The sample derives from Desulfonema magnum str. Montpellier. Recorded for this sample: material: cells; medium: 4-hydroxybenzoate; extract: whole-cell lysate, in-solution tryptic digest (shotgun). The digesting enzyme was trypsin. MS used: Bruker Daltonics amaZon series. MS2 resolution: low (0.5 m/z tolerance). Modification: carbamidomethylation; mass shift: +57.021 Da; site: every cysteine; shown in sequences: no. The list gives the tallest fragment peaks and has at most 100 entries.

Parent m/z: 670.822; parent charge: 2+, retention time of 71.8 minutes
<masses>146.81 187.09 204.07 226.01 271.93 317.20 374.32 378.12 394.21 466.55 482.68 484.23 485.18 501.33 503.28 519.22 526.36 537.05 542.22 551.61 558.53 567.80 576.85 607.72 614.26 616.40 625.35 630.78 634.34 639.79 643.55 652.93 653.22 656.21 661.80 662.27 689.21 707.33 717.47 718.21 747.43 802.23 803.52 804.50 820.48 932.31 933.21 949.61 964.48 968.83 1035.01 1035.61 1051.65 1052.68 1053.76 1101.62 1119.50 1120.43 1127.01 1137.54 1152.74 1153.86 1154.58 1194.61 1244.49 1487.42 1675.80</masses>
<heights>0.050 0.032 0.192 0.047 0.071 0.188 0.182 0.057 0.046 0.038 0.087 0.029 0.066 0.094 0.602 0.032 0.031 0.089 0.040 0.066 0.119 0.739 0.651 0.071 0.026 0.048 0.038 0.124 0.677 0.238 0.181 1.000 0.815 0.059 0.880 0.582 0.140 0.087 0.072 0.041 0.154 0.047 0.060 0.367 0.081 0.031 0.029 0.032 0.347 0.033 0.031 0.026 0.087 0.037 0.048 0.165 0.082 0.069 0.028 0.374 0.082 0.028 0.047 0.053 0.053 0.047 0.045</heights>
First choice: STTSCGLMEGLGK, 0.99
Modifications: only the fixed ones
Elemental formula: C53H93N15O21S2
Calculated monoisotopic mass: 1339.6112 Da
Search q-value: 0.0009
Protein: Formate-tetrahydrofolate ligase (fhs, A0A975BTN9)
Precursor neutral mass: 1339.629 Da
Residues the ladder does not order: S1-T2
Ions assigned: [(661.80, "parent-18^2"), (567.80, "y11-18^2"), (634.34, "y6"), (576.85, "y11^2"), (503.28, "y5"), (1137.54, "b11"), (804.50, "y8"), (964.48, "y9"), (204.07, "y2"), (317.20, "y3"), (374.32, "y4"), (747.43, "y7"), (689.21, "b7-18"), (537.05, "b5"), (1051.65, "y10"), (482.68, "y9^2"), (707.33, "b7"), (1152.74, "y11"), (1119.50, "b11-18"), (820.48, "b8-18"), (1120.43, "b11-18 isotope"), (1194.61, "b12"), (616.40, "y6-18"), (1052.68, "y10 isotope"), (187.09, "y2-17"), (519.22, "b5-18"), (526.36, "y10^2"), (1153.86, "y11 isotope")]